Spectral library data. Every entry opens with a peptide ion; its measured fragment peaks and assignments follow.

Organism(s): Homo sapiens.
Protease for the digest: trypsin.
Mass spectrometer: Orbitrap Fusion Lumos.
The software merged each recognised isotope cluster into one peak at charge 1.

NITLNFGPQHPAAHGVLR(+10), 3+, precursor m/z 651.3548
129.102 / 37
136.076 / 100
137.116 / 48
159.092 / 38
185.128 / 51 "y1"
186.087 / 33
200.139 / 281 "a2"
215.139 / 38 "int. IT"
228.134 / 84 "b2"
311.172 / 45 "b3-H2O"
329.182 / 49 "b3"
355.070 / 63
359.028 / 131
429.089 / 140
560.280 / 218
616.342 / 42
645.677 / 61 "parent-NH3^3"
659.348 / 121
820.443 / 44
822.410 / 106
830.488 / 238 "y8"
897.472 / 45
936.479 / 38
967.543 / 62 "y9"
990.550 / 40
1007.504 / 84
1010.563 / 59
1059.538 / 57
1077.565 / 34
1094.519 / 35
1098.536 / 35
1192.657 / 133 "y11"
1249.680 / 230 "y12"
1396.748 / 170 "y13"
1510.793 / 369 "y14"
1623.878 / 270 "y15"
1707.904 / 67 "y16-NH3"
1724.923 / 999 "y16"
1847.992 / 49
1953.003 / 149
Reliability: 99%